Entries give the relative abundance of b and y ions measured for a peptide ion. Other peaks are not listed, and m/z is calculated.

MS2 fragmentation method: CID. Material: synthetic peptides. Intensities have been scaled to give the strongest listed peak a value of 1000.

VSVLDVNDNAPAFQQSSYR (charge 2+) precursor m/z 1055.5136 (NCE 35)
338.182,13 (y2)
399.260,6 (b4)
425.214,33 (y3)
512.246,66 (y4)
514.287,28 (b5)
577.783,3 (y10++)
613.356,26 (b6)
640.305,101 (y5)
692.318,3 (y12++)
727.398,22 (b7)
768.363,177 (y6)
842.425,63 (b8)
856.387,16 (y15++)
912.929,52 (y16++)
915.432,142 (y7)
956.468,37 (b9)
962.463,44 (y17++)
986.469,26 (y8)
1005.979,7 (y18++)
1027.505,296 (b10)
1083.522,1000 (y9)
1124.558,1 (b11)
1154.559,139 (y10)
1195.595,48 (b12)
1268.602,103 (y11)
1342.664,50 (b13)
1383.629,86 (y12)
1470.722,52 (b14)
1497.672,161 (y13)
1596.740,43 (y14)
1598.781,48 (b15)
1685.813,15 (b16)
1711.767,54 (y15)
1772.845,9 (b17)
1824.851,3 (y16)
1935.908,17 (b18)

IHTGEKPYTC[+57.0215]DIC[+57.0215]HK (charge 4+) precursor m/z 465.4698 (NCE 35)
147.113,21 (y1)
186.434,9 (y4+++)
205.113,6 (b4++)
251.150,238 (b2)
255.141,16 (b7+++)
269.635,15 (b5++)
278.120,8 (y6+++)
279.147,295 (y4++)
284.172,23 (y2)
309.496,11 (b8+++)
336.660,28 (y5++)
343.178,22 (b9+++)
352.198,52 (b3)
366.157,24 (y8+++)
382.208,27 (b7++)
396.522,23 (b10+++)
398.507,344 (y9+++)
409.219,69 (b4)
416.676,68 (y6++)
434.864,120 (b11+++)
441.206,108 (y10+++)
444.202,458 (y3)
467.199,6 (y7++)
472.559,12 (b12+++)
484.220,17 (y11+++)
503.227,126 (y12+++)
514.264,75 (b9++)
525.903,64 (b13+++)
536.910,1000 (y13+++)
548.731,99 (y8++)
557.286,97 (y4)
571.589,100 (b14+++)
582.596,360 (y14+++)
594.279,51 (b10++)
597.258,619 (y9++)
651.793,251 (b11++)
661.305,47 (y10++)
666.357,35 (b6)
672.313,48 (y5)
708.335,16 (b12++)
725.826,36 (y11++)
754.337,40 (y12++)
763.410,8 (b7)
804.861,16 (y13++)
832.344,30 (y6)
873.390,3 (y14++)
926.473,3 (b8)
933.392,7 (y7)
1096.455,1 (y8)
1193.508,3 (y9)

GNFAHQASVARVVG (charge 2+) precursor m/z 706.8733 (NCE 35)
274.176,22 (y3)
319.140,31 (b3)
344.211,16 (y7++)
379.730,29 (y8++)
390.177,175 (b4)
407.186,28 (b8++)
430.277,107 (y4)
456.720,24 (b9++)
492.238,63 (b10++)
501.314,161 (y5)
512.288,113 (y10++)
527.236,150 (b5)
547.807,112 (y11++)
570.289,229 (b11++)
600.383,122 (y6)
619.823,482 (b12++)
621.341,199 (y12++)
655.295,451 (b6)
669.357,1000 (b13++)
678.363,476 (y13++)
687.415,180 (y7)
726.332,63 (b7)
758.452,268 (y8)
813.364,40 (b8)
886.510,214 (y9)
912.432,34 (b9)
983.469,66 (b10)
1023.569,181 (y10)
1094.607,48 (y11)
1139.570,17 (b11)
1238.639,10 (b12)
1241.675,24 (y12)